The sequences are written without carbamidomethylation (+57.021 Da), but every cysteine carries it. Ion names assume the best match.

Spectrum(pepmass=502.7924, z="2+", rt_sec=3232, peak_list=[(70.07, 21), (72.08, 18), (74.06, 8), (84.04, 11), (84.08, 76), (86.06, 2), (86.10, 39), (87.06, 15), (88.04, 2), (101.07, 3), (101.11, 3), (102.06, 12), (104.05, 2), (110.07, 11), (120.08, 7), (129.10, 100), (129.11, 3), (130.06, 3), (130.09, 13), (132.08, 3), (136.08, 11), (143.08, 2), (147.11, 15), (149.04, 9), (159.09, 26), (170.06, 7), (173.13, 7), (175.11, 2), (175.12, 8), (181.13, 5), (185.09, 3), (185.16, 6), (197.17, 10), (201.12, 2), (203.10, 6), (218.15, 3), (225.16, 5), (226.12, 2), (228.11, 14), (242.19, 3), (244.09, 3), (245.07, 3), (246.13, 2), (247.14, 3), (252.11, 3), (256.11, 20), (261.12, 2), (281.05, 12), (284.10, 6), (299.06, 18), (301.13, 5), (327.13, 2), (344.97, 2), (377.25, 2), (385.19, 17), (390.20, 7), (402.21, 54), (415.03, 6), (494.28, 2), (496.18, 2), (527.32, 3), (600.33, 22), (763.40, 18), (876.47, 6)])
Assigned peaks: {"147.11": "y1 +K", "390.20": "y3 +NE", "600.33": "y5 +PI", "763.40": "y6 +Y", "876.47": "y7 +I", "242.19": "b2 +KI", "129.10": "y1-H2O", "130.09": "y1-NH3", "225.16": "b2-NH3", "101.11": "a1", "377.25": "a3", "494.28": "parent-NH3++", "70.07": "Imm-P", "84.04": "Imm-E-H2O", "84.08": "Imm-K-NH3", "86.10": "Imm-L/I", "87.06": "Imm-N", "102.06": "Imm-E", "136.08": "Imm-Y"}
Plausible peptides:
- KIYPINEK (confidence 98%)
Mods: none
Molecular formula: C47H77N11O13
Monoisotopic mass: 1003.5702 Da
Mass error: +0.0 ppm
Order not shown by the fragments: P4-I5, N6-E7

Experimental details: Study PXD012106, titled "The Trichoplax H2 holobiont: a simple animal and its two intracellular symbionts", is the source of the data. Source species: Trichoplax sp. H2. Experimental condition: material: whole animals. Proteolysis was carried out with trypsin. The peptide ions were fragmented by HCD; the mass spectrometer was Q Exactive.